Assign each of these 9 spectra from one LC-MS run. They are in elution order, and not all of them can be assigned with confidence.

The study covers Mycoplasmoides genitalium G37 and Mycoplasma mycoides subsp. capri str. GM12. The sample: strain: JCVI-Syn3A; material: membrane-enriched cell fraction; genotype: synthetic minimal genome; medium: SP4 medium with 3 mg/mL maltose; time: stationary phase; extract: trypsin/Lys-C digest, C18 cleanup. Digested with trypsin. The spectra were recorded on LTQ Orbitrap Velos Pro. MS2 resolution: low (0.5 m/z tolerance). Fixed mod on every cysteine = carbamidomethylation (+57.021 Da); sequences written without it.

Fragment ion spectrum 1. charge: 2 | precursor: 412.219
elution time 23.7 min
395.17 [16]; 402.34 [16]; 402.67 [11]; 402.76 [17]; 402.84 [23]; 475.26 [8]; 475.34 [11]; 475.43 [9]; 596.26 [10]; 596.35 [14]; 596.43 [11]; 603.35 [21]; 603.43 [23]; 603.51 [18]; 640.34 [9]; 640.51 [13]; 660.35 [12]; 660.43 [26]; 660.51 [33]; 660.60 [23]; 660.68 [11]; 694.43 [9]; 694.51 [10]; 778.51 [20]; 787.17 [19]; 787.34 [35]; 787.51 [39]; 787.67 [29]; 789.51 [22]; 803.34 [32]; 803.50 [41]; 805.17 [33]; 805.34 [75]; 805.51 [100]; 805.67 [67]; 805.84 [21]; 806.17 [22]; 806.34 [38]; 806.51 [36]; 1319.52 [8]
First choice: YGQQSIK
Reliability: 70%
Runners-up: YGASNLAK 10%; none of these 20%
More than one peptide fits the precursor and some of the fragments.
Neutral mass: 822.423 Da
Peak identities for the first candidate:
475.34 y4
603.43 y5
660.51 y6

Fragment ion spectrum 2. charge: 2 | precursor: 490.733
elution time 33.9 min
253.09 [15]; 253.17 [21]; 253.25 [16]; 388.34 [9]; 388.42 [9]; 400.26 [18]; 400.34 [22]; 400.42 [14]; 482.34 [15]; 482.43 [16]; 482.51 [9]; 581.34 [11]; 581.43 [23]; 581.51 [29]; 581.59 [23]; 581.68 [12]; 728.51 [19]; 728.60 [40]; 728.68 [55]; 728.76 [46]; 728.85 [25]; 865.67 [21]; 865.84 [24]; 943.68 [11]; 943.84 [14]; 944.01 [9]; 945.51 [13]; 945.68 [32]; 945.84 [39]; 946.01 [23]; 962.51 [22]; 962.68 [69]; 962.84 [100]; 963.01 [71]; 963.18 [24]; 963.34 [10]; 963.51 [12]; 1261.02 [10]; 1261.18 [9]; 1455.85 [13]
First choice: DHFVSGYR
Reliability: 70%
Runners-up: none of these 30%
Neutral mass: 979.451 Da
Peak identities:
482.43 y4
581.51 y5
728.68 y6
865.84 y7
253.17 b2
400.34 b3

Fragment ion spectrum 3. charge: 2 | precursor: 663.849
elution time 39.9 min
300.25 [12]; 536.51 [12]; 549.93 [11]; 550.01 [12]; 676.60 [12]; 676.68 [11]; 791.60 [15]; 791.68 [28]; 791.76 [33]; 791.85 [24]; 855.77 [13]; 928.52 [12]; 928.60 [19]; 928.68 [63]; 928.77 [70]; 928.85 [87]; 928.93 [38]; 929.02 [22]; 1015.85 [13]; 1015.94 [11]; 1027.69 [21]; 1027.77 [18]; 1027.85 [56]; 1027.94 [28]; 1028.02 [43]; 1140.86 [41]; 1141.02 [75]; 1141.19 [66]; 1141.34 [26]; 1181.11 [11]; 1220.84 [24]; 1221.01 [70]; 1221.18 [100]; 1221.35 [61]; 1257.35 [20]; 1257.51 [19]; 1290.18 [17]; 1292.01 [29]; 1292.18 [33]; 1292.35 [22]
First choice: SVIVHDGETIEK
Reliability: 60%
Runners-up: none of these 40%
Neutral mass: 1325.683 Da
Peak identities:
676.60 y6
791.76 y7
928.85 y8
1027.85 y9
1141.02 y10
536.51 b5

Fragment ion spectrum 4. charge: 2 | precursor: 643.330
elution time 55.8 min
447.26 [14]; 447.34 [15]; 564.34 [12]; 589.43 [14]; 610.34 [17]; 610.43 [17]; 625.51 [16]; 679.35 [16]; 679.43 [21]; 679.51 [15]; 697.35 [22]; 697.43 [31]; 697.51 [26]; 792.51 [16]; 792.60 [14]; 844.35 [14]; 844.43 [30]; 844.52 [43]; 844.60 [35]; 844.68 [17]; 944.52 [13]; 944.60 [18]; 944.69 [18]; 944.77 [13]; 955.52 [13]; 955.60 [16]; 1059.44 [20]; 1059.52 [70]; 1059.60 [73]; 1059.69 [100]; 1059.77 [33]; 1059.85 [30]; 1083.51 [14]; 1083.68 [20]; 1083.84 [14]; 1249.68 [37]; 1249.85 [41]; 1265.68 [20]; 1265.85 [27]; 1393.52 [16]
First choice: IISGAFSYSGQR
Reliability: 85%
Runners-up: none of these 15%
Chemical formula: C57H88N16O18
Monoisotopic mass: 1284.6463 Da
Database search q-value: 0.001
Protein: NADP-dependent glyceraldehyde-3-phosphate dehydrogenase (gapN, A0AAE2EJ73)
Protein positions: 269-280
Neutral mass: 1284.645 Da
Termini: one end was not made by the enzyme
Peak identities:
447.34 y4
610.43 y5
697.43 y6
844.52 y7
1059.69 y10
589.43 b6
679.43 y6-18
1083.68 a11
955.52 y9-17 or a10

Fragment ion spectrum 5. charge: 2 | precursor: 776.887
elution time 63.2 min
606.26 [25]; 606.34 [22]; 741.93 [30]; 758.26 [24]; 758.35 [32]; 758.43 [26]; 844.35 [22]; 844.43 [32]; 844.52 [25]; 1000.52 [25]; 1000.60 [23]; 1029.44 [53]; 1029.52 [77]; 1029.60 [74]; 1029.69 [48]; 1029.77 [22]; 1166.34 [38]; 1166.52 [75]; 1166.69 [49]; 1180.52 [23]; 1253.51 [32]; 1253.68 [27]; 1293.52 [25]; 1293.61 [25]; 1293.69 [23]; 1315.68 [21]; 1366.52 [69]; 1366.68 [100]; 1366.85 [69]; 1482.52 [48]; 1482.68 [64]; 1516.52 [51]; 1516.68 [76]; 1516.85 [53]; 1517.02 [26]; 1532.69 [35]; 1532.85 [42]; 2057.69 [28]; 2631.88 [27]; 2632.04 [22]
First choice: ADLSHGYSGYEIIK
Reliability: 90%
Chemical formula: C70H105N17O23
Monoisotopic mass: 1551.7569 Da
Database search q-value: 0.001
Protein: tRNA uridine 5-carboxymethylaminomethyl modification enzyme MnmG (mnmG1, Q6MRU5)
Protein positions: 501-514
Neutral mass: 1551.759 Da
Termini: one end was not made by the enzyme
Peak identities:
1029.52 y9
1166.52 y10
1253.51 y11
1366.68 y12
1180.52 b11
1293.61 b12

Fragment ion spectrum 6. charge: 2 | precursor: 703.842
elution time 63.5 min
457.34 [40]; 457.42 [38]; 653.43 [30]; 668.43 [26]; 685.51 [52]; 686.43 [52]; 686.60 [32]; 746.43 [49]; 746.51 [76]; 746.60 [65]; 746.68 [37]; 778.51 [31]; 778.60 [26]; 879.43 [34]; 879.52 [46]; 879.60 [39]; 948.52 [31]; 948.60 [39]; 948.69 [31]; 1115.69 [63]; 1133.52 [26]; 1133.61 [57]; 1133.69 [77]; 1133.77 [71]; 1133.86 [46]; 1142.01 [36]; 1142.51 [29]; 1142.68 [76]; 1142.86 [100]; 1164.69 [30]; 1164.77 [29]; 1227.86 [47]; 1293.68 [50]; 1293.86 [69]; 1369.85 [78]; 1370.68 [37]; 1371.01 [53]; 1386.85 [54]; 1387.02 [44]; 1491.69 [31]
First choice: ICCNLGSLNIDK
Reliability: 50%
Runners-up: none of these 50%
Neutral mass: 1405.669 Da
Peak identities:
746.51 y7
1133.69 y10
1293.86 y11

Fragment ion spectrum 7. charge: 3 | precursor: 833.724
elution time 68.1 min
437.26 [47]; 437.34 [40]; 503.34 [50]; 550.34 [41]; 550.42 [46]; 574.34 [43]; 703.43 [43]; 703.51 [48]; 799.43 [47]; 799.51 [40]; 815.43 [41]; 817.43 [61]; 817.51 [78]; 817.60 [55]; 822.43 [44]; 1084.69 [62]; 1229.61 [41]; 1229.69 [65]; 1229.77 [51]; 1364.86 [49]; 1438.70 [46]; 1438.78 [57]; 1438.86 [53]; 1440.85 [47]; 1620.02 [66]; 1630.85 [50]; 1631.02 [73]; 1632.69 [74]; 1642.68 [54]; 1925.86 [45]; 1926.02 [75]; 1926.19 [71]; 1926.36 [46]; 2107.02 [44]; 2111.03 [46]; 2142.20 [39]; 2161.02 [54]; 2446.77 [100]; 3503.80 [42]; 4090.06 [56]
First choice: FLEEQYGQQSQ[Deamidated]TELNEADIQK
Reliability: 20%
Runners-up: FLEEQYGQQ[Deamidated]SQTELNEADIQK 15%; FLEEQYGQ[Deamidated]QSQTELNEADIQK 15%; FLEEQ[Deamidated]YGQQSQTELNEADIQK 10%; none of these 40%
These differ only in where the modification sits.
Neutral mass: 2498.150 Da
Peak identities for the first candidate:
503.34 y4
574.34 y5
703.51 y6
817.51 y7
1632.69 y14
1440.85 b12
1926.02 b16
799.51 y7-18

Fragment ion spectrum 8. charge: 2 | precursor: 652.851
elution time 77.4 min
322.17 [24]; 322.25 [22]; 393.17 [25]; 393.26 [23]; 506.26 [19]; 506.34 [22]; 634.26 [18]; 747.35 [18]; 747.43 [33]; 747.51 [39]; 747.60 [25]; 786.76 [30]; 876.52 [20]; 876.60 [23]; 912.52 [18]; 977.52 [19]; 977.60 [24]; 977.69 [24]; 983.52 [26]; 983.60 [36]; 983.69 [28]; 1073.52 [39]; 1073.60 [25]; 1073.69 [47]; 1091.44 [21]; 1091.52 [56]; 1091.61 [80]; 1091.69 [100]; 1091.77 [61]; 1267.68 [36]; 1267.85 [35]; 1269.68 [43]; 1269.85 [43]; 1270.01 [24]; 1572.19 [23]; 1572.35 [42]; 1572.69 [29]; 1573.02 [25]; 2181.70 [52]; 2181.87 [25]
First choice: NVNTELQLAFR
Reliability: 99%
Chemical formula: C57H93N17O18
Monoisotopic mass: 1303.6884 Da
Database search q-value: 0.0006
Protein: Fructose-1,6-bisphosphate aldolase, class II (fba, A0AAE2JTJ6)
Protein positions: 236-246
Neutral mass: 1303.687 Da
Termini: one end was not made by the enzyme
Peak identities:
322.17 y2
393.17 y3
506.34 y4
634.26 y5
747.51 y6
876.60 y7
977.69 y8
1091.69 y9
912.52 b8
983.60 b9
1073.60 y9-18

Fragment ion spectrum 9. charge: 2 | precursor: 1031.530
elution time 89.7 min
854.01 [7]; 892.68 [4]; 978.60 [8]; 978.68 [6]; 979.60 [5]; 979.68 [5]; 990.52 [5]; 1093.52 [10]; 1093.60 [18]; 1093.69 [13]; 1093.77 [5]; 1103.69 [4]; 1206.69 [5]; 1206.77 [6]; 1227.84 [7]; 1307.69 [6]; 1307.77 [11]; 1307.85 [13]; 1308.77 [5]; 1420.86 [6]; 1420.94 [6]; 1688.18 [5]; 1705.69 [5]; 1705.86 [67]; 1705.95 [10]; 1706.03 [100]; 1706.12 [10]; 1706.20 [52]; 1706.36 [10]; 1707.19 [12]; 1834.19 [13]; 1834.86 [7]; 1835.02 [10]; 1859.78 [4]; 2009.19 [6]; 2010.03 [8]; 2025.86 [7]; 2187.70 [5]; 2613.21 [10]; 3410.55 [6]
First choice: unassigned
Neutral mass: 2061.045 Da